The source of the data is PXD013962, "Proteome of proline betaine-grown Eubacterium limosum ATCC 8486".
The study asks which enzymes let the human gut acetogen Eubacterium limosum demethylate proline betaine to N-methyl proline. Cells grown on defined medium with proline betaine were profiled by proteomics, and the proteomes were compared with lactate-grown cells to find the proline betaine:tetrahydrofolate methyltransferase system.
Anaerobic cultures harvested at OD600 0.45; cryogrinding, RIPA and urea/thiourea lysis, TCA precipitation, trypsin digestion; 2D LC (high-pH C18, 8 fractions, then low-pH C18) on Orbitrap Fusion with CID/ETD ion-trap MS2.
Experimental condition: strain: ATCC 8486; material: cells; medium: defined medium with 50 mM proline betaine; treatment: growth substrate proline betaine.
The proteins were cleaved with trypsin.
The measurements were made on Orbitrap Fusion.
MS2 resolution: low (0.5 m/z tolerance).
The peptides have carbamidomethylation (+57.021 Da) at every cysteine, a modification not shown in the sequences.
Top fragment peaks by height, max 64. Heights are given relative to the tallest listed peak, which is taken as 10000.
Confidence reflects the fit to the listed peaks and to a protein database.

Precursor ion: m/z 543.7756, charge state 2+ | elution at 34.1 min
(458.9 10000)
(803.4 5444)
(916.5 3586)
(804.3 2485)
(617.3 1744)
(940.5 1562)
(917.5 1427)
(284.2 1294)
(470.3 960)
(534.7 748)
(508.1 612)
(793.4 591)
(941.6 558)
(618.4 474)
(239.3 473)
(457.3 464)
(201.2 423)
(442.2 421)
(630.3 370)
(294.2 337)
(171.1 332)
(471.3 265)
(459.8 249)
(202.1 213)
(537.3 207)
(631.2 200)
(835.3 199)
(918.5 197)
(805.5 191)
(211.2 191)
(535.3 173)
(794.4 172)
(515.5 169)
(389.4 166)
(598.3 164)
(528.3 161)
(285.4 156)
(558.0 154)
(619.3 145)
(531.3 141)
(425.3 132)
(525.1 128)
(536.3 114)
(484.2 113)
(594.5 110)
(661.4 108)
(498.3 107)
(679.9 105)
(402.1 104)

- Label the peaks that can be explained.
  294.2 [y2], 457.3 [y3], 617.3 [y4], 803.4 [y5], 916.5 [y6], 458.9 [y6^2+], 171.1 [b2], 284.2 [b3], 470.3 [b4], 630.3 [b5], 793.4 [b6], 940.5 [b7], 442.2 [a4], 471.3 [b4 isotope], 618.4 [y4 isotope], 631.2 [b5 isotope], 794.4 [b6 isotope], 804.3 [y5 isotope], 917.5 [y6 isotope], 941.6 [b7 isotope]

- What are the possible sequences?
  1) GLLWCYFK, probability 99%

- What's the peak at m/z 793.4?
  m/z: 793.4 | Ion: b6 | Description: the first 6 residues (GLLWCY), charge 1+